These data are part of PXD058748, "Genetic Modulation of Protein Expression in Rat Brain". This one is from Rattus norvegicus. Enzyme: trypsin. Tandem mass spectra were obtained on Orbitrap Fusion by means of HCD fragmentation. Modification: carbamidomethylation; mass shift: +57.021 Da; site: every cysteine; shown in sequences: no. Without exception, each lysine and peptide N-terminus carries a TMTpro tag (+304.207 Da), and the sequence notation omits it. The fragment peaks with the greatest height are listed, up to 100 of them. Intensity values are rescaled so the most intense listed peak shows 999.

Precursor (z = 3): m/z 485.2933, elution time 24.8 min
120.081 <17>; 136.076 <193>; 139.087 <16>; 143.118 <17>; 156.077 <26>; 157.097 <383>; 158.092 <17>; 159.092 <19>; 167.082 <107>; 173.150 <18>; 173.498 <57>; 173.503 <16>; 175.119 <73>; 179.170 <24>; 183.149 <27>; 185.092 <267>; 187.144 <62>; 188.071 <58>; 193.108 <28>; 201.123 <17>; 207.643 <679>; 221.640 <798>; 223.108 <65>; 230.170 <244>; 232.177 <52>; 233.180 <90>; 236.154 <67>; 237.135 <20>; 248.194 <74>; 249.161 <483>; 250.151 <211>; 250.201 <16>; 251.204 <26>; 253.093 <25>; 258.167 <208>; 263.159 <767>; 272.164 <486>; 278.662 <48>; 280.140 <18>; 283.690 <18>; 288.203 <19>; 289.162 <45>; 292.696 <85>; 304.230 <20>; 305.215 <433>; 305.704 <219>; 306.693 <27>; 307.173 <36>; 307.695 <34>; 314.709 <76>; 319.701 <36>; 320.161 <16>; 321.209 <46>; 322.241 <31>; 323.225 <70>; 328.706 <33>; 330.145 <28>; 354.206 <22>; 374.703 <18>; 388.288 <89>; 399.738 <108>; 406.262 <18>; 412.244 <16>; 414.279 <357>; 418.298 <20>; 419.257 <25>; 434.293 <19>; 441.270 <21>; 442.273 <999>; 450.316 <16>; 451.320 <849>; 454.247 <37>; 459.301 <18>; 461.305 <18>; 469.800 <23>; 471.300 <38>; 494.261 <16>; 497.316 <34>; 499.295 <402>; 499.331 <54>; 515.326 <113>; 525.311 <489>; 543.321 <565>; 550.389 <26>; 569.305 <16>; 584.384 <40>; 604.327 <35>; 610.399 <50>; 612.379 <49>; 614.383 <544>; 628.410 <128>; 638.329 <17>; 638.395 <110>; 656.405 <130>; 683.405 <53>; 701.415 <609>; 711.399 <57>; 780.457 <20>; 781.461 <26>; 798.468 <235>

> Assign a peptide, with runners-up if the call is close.
HTLPSYK
Match probability: 98%

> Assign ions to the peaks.
442.273 → b1
451.320 → y1
221.640 → b1(2+)
263.159 → b2-H2O(2+)
701.415 → y3
543.321 → b2
614.383 → y2
525.311 → b2-H2O
272.164 → b2(2+)
305.215 → tag ion
157.097 → internal PS-CO
414.279 → a1
185.092 → internal PS
798.468 → y4
136.076 → immonium Y
656.405 → b3
628.410 → a3
515.326 → a2
638.395 → b3-H2O
399.738 → y4(2+)
167.082 → internal PS-H2O
683.405 → y3-H2O
319.701 → b3-H2O(2+)
307.695 → y2(2+)
328.706 → b3(2+)
780.457 → y4-H2O
434.293 → y1-NH3